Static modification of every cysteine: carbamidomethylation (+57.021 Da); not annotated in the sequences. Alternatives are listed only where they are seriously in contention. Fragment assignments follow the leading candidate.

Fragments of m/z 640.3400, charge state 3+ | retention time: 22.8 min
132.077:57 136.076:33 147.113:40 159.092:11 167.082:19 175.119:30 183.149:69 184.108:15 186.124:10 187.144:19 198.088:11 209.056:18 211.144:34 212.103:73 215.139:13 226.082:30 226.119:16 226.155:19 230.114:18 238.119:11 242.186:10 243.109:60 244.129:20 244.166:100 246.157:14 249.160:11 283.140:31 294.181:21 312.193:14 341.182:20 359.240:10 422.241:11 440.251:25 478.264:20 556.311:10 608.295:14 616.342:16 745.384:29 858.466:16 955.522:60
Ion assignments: 175.119 y1 +R, 246.157 y2 +A, 359.240 y3 +I, 616.342 y5 +QE, 745.384 y6 +E, 858.466 y7 +L, 955.522 y8 +P, 478.264 y8++, 243.109 b2 +NQ, 226.082 b2-NH3, 283.140 internal PNA, 294.181 internal PIT-H2O, 312.193 internal PIT, 440.251 internal QPIT
Potential peptides:
  NQPITQPNAPLEQEIAR	80%
  NQPLTQPNAPLEQEIAR	20%
These differ only by I and L, which have the same mass.

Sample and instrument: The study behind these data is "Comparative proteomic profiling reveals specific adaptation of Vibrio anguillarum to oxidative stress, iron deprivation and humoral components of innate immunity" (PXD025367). The sample was obtained from Vibrio anguillarum. The study examines how the fish pathogen Vibrio anguillarum adapts its proteome to conditions mimicking vibriosis: growth phase, oxidative stress, iron limitation and exposure to salmon serum (complement). Cell pellets and secretomes were profiled by label-free proteomics. Proteins were cut into peptides with trypsin. Acquisition details: instrument Q Exactive, fragmentation HCD.